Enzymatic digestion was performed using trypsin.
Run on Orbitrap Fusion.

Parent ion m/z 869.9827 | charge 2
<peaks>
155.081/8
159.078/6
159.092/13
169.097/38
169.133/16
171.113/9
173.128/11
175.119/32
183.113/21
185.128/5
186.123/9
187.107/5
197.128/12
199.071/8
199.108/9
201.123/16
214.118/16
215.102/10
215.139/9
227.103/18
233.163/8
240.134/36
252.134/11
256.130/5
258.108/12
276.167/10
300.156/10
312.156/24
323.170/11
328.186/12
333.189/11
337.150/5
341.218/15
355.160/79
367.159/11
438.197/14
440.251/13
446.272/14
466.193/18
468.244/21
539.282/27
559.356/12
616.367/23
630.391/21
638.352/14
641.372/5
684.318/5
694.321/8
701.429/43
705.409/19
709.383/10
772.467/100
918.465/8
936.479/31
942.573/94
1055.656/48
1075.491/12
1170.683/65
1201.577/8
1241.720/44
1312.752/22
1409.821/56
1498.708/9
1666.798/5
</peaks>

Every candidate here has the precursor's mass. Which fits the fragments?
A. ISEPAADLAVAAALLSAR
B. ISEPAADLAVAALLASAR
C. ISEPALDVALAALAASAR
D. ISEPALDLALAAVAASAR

A = ISEPAADLAVAAALLSAR.

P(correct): 90%
Fragment matches:
internal SA	159.078
internal PA	169.097
internal AV	171.113
a2+	173.128
y1+	175.119
b2-H2O+	183.113
internal LA	185.128
internal EP-CO	199.108
b2+	201.123
internal AAA	214.118
internal EP	227.103
internal PAA	240.134
internal AAD	258.108
internal ADL	300.156
b3-H2O+	312.156
y3+	333.189
internal PAAD	355.160
y4+	446.272
internal PAADL	468.244
internal PAADLA	539.282
y5+	559.356
y6+	630.391
b7+	684.318
y7+	701.429
y15++	705.409
y8+	772.467
y10+	942.573
y11+	1055.656
y12+	1170.683
y13+	1241.720
y14+	1312.752
y15+	1409.821